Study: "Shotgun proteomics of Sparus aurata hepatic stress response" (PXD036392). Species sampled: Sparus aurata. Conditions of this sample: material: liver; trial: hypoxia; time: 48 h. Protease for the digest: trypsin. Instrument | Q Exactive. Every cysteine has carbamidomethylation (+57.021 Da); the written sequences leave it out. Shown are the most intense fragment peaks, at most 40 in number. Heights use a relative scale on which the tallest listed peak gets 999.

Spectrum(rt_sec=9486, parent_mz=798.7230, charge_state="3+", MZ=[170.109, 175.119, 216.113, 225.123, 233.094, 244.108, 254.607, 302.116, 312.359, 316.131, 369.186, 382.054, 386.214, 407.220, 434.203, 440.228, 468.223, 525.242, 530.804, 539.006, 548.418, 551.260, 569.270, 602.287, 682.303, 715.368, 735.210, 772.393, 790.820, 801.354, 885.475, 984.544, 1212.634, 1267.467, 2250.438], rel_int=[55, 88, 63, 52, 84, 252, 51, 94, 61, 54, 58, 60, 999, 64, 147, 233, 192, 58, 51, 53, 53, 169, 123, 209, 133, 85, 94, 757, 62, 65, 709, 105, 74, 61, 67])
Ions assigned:
175.119	y1
386.214	y3
602.287	y5
715.368	y6
772.393	y7
885.475	y8
984.544	y9
1212.634	y11
225.123	b2
468.223	b4
569.270	b5
801.354	b7
369.186	y3-NH3
551.260	b5-H2O
682.303	b6-H2O
440.228	a4
216.113	internal GW-CO
233.094	internal TM
244.108	internal GW
Potential peptides:
  [-17.0265]-QLGWTMTSFFNNVIGITDPNR: secure, 99%
Mods: cyclisation to pyroglutamate on the N-terminus | Formula: C108H160N28O32S | Calculated mass: 2393.1474 Da | Matched intensity: 80% | Cleavages seen: 12 of 20 | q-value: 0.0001 | From protein: Ependymin-2-like (LOC115590600, A0A671U283) | Order taken from the database: Q1-L2, G3-W4, M6-T7, S8-F10, T17-D18, P19-N20